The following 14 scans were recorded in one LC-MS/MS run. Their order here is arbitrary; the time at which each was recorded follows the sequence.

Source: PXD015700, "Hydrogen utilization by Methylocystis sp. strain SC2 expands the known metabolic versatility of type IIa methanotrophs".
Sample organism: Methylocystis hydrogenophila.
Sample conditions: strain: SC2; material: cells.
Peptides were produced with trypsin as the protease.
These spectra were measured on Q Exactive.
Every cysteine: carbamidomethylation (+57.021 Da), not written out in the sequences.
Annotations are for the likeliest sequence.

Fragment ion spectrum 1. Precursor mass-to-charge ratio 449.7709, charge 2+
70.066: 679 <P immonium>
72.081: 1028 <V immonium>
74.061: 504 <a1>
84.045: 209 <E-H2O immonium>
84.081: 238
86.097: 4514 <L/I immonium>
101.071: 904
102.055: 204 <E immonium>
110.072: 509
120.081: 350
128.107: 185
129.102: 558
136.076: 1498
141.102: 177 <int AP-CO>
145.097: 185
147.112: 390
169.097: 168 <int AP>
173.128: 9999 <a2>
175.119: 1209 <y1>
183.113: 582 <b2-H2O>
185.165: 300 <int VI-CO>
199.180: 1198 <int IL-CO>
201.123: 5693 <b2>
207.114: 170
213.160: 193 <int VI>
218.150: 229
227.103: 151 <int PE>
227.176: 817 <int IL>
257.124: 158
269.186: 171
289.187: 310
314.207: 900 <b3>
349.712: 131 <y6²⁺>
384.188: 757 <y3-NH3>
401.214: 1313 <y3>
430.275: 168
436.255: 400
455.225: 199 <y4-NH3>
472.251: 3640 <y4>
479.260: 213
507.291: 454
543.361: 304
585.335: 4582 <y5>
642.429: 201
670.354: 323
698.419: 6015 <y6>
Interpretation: TVILAPER (0.99)
Elution time: 41.2 minutes

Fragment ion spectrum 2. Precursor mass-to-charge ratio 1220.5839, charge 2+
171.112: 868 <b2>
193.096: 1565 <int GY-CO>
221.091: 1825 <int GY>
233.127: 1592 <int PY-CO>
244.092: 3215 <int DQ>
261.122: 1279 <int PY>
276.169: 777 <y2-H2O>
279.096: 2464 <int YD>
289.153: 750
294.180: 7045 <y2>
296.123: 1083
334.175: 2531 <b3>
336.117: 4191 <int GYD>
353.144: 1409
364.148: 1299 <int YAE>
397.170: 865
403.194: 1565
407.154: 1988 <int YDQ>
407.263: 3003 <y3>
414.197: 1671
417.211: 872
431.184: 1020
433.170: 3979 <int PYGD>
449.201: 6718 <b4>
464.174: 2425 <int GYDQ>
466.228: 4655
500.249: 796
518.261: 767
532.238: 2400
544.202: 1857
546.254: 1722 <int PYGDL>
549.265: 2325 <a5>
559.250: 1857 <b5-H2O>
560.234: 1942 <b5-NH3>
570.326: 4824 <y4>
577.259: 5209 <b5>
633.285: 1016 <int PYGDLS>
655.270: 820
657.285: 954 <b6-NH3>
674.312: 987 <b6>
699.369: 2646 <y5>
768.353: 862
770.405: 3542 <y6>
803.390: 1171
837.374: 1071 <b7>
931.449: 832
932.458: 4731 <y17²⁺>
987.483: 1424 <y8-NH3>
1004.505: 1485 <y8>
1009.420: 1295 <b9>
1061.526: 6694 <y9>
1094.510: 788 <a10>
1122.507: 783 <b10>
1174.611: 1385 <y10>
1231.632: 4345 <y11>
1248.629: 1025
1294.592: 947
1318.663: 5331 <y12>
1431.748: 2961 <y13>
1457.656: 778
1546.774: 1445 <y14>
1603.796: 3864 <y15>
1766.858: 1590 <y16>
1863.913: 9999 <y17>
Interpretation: LGYDQPYGDLSGLGAYAEYIFK (0.99)
Elution time: 119.1 minutes

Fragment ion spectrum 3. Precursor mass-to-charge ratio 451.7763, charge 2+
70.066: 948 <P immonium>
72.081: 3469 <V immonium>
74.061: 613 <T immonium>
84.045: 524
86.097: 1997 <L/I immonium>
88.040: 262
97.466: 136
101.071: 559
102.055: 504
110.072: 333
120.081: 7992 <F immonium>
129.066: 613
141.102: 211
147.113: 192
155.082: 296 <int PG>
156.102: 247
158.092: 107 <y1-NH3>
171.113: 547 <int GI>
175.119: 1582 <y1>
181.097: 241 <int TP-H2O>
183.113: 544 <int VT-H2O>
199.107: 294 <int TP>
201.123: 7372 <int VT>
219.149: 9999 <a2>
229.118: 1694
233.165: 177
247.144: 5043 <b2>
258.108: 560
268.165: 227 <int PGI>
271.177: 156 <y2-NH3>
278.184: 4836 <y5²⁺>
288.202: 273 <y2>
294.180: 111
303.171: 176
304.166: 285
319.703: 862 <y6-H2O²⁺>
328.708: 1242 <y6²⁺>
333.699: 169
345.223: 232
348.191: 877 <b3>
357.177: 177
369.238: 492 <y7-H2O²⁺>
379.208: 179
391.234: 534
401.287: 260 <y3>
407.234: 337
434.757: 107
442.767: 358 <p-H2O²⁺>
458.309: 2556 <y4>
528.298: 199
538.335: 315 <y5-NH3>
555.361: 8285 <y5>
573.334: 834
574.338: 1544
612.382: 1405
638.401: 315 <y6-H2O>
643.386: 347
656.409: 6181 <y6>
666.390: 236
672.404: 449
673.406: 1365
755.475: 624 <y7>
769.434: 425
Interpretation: FVTPGILR (0.99)
Elution time: 65.0 minutes

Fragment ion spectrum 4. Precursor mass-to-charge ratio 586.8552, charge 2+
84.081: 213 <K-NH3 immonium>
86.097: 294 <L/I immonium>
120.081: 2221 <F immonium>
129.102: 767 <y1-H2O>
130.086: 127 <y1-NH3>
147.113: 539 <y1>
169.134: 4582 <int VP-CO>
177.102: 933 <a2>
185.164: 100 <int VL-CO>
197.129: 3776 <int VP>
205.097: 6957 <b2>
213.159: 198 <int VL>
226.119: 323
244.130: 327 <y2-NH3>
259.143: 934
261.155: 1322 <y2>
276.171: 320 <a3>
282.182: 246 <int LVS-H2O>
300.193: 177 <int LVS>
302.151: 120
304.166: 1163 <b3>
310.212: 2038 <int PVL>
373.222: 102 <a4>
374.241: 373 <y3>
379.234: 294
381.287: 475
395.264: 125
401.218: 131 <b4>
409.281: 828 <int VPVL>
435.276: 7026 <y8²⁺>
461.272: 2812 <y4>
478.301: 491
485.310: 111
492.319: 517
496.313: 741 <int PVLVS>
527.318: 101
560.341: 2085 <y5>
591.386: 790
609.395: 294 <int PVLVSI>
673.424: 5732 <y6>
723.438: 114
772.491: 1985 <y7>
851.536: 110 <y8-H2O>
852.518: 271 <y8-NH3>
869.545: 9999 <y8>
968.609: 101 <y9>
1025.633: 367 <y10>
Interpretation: FGVPVLVSINK (0.90); FGVPVLVTVNK (0.05)
Elution time: 86.4 minutes

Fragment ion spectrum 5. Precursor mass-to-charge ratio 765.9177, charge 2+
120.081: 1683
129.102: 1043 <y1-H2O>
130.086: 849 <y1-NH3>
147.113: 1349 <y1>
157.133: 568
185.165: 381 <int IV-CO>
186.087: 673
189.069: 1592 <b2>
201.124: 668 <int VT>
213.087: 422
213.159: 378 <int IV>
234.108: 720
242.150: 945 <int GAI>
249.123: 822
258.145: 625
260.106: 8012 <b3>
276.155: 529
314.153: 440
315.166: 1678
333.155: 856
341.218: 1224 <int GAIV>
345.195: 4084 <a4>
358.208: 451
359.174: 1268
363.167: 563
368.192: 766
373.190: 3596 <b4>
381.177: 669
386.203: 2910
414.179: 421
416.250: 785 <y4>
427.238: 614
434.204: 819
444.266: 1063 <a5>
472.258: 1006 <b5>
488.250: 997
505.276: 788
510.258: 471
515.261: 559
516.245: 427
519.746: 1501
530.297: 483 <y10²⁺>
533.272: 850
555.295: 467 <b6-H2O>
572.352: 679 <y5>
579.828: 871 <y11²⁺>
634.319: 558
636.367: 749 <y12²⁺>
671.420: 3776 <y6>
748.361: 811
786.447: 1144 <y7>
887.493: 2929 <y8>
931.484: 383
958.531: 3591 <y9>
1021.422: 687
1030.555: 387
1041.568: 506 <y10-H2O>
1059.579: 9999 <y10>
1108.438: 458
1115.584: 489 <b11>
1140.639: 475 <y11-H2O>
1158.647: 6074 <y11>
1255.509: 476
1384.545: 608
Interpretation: MGAIVTATDVRPATK (0.99)
Elution time: 44.3 minutes

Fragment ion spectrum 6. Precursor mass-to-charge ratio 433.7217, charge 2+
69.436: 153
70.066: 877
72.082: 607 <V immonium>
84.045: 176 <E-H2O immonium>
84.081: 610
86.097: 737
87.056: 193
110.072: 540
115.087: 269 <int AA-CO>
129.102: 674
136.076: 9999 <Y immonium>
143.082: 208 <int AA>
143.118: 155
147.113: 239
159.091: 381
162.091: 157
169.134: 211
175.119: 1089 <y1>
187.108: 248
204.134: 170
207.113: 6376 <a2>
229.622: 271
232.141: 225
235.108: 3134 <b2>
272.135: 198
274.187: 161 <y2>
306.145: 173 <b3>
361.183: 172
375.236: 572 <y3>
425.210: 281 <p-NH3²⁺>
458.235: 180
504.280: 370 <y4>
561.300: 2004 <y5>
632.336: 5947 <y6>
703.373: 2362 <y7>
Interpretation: YAAGETVR (0.99)
Elution time: 17.0 minutes

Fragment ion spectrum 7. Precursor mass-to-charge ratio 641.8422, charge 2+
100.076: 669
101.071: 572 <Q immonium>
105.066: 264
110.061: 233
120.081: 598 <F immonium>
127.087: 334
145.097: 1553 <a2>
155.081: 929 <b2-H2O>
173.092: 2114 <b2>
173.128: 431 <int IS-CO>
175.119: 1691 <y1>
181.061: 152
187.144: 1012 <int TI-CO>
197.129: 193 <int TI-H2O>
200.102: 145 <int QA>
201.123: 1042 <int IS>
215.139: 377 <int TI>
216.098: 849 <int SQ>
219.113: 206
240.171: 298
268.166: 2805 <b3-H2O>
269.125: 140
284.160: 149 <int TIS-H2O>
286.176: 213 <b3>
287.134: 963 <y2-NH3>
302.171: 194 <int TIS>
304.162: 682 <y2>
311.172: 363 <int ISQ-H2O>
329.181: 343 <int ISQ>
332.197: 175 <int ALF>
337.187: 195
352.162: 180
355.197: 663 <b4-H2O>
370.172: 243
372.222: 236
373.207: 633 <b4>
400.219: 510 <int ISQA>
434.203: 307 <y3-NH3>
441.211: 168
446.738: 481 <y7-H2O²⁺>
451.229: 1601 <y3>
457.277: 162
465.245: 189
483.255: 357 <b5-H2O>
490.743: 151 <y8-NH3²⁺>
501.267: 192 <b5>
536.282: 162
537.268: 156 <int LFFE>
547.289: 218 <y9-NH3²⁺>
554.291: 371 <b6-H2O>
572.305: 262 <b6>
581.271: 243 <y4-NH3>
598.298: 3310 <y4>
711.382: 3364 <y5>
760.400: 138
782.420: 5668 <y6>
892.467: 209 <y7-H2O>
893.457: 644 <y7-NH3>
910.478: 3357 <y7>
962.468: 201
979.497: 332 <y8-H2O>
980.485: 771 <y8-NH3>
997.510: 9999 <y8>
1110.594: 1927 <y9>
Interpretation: ATISQALFFER (0.99)
Elution time: 81.7 minutes

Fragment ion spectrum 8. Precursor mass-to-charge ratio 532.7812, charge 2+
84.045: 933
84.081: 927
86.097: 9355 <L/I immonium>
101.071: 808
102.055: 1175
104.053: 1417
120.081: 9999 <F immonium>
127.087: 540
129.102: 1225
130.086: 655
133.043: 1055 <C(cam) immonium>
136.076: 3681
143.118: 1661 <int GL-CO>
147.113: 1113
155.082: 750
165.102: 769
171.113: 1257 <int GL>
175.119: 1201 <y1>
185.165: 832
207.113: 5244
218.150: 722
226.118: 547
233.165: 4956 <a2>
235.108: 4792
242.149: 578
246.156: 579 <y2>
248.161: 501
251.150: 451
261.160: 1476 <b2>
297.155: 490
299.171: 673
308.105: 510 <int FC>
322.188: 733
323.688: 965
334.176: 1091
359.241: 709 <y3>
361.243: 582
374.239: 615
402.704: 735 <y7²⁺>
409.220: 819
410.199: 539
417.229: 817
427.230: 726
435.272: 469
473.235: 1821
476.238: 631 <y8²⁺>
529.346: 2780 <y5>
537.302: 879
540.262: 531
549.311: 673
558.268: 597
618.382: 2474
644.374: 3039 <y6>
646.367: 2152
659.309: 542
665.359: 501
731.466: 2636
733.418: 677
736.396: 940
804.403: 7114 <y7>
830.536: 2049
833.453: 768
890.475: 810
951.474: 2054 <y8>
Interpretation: IFCDGLLAR (0.99)
Further peaks fit a co-eluting peptide: IHAILANESPGAVFR (3+), giving 251.150 (b2), 322.188 (b3), 435.272 (b4), 549.311 (y5), 646.367 (y6)
Elution time: 64.6 minutes

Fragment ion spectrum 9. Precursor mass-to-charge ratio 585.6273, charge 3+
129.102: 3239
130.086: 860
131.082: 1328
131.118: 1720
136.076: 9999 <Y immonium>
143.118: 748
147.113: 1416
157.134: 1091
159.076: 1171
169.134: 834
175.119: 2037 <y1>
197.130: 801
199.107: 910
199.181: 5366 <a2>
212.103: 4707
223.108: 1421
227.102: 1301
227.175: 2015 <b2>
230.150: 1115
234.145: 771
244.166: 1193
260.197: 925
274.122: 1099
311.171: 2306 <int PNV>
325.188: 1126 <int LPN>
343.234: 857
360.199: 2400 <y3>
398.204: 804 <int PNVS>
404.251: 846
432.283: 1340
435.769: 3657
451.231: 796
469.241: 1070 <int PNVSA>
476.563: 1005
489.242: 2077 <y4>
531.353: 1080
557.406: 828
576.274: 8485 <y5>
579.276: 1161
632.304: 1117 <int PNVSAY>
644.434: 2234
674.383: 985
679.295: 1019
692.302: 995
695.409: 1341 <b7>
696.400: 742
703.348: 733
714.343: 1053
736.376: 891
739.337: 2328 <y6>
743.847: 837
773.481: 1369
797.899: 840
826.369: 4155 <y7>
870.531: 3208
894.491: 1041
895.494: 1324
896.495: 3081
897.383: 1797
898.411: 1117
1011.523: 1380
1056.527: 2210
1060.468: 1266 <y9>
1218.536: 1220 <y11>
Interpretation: ILPNVSAYASYSEANR (0.99)
Elution time: 67.1 minutes

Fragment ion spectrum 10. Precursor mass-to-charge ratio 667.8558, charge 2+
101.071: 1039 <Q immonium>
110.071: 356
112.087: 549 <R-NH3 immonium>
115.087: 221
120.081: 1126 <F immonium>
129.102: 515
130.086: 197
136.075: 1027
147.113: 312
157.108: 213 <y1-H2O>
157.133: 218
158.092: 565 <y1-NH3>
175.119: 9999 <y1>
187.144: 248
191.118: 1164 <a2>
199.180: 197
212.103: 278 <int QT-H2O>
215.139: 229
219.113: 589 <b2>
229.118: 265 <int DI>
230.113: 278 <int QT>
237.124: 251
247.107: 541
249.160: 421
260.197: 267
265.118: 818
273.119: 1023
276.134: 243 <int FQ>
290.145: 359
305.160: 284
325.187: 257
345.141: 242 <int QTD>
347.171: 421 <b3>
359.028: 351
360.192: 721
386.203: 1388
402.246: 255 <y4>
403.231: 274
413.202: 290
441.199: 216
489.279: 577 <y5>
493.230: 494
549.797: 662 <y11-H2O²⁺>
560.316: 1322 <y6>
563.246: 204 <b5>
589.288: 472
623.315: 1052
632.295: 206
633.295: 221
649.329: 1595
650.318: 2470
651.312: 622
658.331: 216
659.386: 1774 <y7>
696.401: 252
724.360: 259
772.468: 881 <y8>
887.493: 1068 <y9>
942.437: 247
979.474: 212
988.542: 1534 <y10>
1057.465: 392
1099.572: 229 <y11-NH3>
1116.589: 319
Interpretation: AFQTDIVASGAVR (0.99)
Elution time: 56.6 minutes

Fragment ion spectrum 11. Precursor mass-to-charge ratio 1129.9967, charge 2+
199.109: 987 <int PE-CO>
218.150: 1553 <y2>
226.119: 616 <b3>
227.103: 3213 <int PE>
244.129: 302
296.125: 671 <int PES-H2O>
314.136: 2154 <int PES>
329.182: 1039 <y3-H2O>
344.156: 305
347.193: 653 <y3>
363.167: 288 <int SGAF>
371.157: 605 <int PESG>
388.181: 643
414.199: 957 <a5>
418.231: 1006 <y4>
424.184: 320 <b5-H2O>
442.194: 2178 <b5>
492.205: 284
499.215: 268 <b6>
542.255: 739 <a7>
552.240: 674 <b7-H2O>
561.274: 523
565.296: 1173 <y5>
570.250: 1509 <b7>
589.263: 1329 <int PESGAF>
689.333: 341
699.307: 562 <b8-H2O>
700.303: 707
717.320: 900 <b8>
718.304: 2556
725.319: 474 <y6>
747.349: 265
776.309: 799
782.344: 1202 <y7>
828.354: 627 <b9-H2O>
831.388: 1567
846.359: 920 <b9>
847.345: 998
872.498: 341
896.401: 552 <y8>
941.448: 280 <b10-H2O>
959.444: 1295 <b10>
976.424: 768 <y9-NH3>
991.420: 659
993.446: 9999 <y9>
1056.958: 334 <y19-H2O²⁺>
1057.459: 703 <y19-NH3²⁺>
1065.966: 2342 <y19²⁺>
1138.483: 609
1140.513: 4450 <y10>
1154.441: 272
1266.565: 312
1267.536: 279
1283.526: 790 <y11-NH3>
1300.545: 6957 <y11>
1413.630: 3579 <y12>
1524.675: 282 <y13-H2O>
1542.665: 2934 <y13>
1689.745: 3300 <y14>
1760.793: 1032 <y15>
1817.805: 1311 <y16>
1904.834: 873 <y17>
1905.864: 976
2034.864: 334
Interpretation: GAPESGAFEICFPNGCFAEAK (0.99)
Elution time: 89.3 minutes

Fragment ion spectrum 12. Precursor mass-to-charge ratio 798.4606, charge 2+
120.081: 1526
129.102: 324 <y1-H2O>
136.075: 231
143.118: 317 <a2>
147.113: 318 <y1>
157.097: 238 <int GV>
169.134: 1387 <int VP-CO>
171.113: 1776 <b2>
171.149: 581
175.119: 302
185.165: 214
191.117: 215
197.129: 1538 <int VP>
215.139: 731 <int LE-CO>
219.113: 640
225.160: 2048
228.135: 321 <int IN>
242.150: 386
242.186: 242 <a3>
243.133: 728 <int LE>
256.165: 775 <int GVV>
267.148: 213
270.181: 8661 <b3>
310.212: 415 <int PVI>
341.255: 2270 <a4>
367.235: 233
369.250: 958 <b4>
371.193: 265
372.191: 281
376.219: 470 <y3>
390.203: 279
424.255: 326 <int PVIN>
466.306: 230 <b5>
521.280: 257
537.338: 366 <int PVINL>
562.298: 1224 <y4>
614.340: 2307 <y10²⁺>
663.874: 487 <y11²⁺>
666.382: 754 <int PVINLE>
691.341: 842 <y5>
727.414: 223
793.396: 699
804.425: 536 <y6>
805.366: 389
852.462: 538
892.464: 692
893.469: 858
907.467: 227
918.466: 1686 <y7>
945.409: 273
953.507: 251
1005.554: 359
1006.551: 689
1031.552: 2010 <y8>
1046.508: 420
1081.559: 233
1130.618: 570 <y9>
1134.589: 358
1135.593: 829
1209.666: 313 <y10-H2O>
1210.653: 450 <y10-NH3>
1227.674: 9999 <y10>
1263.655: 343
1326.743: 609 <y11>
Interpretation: IGVVPVINLEWTQK (0.99)
Elution time: 101.2 minutes

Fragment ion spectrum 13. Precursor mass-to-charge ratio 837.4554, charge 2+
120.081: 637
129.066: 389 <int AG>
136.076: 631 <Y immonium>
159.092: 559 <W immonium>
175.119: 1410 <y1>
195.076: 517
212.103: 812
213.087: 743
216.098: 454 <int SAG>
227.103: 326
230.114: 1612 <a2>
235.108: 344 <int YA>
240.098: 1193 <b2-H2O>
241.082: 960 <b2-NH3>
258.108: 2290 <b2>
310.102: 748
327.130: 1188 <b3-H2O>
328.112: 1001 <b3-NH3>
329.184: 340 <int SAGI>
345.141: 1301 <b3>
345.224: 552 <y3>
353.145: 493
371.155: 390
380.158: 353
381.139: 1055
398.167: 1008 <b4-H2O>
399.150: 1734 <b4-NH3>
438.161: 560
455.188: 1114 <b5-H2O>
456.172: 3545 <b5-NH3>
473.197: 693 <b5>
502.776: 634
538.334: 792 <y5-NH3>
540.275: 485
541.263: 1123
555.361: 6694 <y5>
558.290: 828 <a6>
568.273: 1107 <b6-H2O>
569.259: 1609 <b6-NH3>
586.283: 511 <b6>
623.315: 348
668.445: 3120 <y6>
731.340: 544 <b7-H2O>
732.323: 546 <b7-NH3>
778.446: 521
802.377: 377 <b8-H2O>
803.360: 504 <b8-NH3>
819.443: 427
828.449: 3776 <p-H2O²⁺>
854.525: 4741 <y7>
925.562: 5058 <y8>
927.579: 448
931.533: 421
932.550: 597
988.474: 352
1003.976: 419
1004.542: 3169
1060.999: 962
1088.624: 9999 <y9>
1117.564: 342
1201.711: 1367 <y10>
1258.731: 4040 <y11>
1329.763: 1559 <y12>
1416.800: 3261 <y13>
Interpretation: QESAGIYAWLPLGLR (0.99)
Elution time: 113.9 minutes

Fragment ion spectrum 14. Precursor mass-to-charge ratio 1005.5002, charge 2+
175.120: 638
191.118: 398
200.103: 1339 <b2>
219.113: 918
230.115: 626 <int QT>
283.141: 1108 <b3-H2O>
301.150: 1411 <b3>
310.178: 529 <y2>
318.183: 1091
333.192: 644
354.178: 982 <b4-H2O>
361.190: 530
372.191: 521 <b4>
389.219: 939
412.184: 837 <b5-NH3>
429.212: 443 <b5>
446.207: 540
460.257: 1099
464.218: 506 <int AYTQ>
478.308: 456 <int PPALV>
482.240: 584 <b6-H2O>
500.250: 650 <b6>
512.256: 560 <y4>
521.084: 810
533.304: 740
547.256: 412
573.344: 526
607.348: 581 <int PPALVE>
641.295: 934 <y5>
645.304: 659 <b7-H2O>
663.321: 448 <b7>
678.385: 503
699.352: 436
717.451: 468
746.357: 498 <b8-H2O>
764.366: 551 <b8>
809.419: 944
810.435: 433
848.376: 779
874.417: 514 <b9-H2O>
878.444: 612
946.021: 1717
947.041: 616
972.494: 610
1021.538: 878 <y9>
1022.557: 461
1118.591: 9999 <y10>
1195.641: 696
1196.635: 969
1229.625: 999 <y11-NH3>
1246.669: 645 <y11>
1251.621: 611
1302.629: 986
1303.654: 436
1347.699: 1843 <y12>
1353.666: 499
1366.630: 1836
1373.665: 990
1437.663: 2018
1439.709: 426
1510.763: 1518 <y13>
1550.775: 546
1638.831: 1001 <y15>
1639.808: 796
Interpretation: AQTAGAYTQPPALVEAMYK (0.99)
Elution time: 80.4 minutes